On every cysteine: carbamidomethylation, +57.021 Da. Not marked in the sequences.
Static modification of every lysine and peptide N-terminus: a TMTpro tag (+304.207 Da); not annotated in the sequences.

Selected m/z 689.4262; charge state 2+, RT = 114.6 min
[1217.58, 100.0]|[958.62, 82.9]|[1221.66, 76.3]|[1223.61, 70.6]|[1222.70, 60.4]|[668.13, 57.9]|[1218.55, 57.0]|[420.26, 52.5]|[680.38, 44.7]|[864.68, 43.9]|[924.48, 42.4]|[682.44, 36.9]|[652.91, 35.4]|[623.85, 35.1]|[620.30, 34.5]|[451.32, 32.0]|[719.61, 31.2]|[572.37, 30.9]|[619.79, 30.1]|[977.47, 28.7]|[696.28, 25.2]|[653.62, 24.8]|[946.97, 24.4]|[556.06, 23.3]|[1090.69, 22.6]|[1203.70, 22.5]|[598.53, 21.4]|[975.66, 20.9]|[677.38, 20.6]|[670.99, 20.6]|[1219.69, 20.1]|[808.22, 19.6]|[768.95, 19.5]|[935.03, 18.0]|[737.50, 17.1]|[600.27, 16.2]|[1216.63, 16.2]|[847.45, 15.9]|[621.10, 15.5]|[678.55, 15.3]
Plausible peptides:
  DYLPALLLR (0.99)
Chemical formula: C59[13C]7H109N13[15N]2O16
Precursor error: +1.9 ppm
Intensity explained: 23%
Cleavages seen: 5 of 8
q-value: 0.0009
From protein: Oxygen-regulated protein 1 (Rp1, P56716)
Observed mass: 1376.838 Da
Ion assignments:
682.44 y6
958.62 y8
420.26 b1
696.28 b3
977.47 b6
1090.69 b7
1203.70 b8
680.38 precursor-H2O^2+

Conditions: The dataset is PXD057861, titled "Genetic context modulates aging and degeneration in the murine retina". Taxon: Mus musculus. The proteins had been digested by trypsin. Instrument: Orbitrap Eclipse; fragmentation: CID. The fragment scans are low resolution (about ±0.5 m/z).